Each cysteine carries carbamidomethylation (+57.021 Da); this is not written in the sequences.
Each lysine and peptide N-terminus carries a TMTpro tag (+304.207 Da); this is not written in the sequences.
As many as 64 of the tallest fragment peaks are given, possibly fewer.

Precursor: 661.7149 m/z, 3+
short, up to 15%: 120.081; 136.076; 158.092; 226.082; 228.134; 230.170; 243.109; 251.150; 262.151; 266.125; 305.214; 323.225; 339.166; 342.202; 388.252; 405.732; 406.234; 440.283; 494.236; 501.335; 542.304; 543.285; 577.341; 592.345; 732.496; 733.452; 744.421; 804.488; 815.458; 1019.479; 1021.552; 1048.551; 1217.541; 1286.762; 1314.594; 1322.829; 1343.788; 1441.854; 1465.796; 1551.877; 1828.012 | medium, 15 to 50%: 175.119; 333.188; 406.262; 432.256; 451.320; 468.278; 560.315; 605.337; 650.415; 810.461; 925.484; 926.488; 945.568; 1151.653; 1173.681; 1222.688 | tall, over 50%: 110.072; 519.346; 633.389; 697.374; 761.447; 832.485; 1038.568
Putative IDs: {"TLNQALLDLHQVASR": 0.99}
Error: -0.2 ppm
Explained intensity: 79%
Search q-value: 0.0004
Protein match: Ferritin (LOC103068100, A0A9F2R4C7)
Observed mass: 1982.123 Da
Residues whose order the peaks leave open: none
Marked peaks:
832.49: b5
633.39: b3
761.45: b4
697.37: y6
1038.57: y9
110.07: imm(H)
519.35: b2
810.46: y7
1151.65: y10
560.32: y5
406.26: b1
925.48: y8
432.26: y4
1222.69: y11
945.57: b6
175.12: y1
1173.68: b8
333.19: y3
305.21: tag ion
501.34: b2-H2O
815.46: b5-NH3
266.13: internal-HQ
243.11: internal-NQ
251.15: internal-LH
744.42: b4-NH3
1286.76: b9
1551.88: b11
228.13: internal-LN
543.29: y5-NH3
804.49: a5
1021.55: y9-NH3
494.24: internal-DLHQ
733.45: a4
262.15: y2
158.09: y1-NH3
342.20: internal-LLD
405.73: y7(2+)
542.30: y5-H2O

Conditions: Species sampled: Python bivittatus. The sample: material: heart ventricle tissue; mixed: pooled feeding timepoints (TMT multiplex). The peptides result from digestion with trypsin. The spectra were recorded on Q Exactive HF-X. Fragment m/z values are singly charged equivalents where a charge could be assigned, and as recorded otherwise.